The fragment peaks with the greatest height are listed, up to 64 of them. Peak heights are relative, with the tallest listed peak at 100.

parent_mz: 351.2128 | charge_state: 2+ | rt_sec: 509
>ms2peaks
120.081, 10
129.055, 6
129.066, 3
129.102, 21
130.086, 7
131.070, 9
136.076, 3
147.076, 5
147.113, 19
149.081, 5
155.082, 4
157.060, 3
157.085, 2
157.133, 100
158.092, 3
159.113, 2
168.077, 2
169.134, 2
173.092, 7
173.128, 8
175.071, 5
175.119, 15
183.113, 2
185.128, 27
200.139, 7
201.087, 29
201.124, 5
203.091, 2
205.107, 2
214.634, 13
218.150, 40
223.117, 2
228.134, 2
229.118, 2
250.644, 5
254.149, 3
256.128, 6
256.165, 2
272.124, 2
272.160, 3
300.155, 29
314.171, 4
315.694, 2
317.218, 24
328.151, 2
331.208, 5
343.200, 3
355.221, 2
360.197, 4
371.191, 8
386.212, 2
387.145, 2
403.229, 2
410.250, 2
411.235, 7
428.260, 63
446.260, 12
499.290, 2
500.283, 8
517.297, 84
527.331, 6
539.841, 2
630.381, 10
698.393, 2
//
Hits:
* ALAEVAK (50%)
* AIAEVAK (50%)
The sequence fits with Ile and with Leu.
Precursor neutral mass: 700.411 Da
Peaks accounted for, assuming the first: 157.13 [a2], 517.30 [y5], 218.15 [y2], 300.16 [internal AEV], 201.09 [internal AE], 185.13 [b2], 317.22 [y3], 129.10 [y1-H2O], 147.11 [y1], 446.26 [y4], 630.38 [y6], 371.19 [internal AEVA], 130.09 [y1-NH3], 200.14 [y2-H2O], 173.09 [internal AE-CO], 201.12 [y2-NH3], 314.17 [internal LAE], 315.69 [y6++], 229.12 [internal EV], 256.17 [b3], 499.29 [y5-H2O]

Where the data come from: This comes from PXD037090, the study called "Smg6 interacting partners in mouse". Taxon: Mus musculus. Experimental condition: material: testis lysate; treatment: immunoprecipitation with anti-SMG7. The enzyme used for digestion was trypsin. Instrument: LTQ Orbitrap Elite; fragmentation: HCD.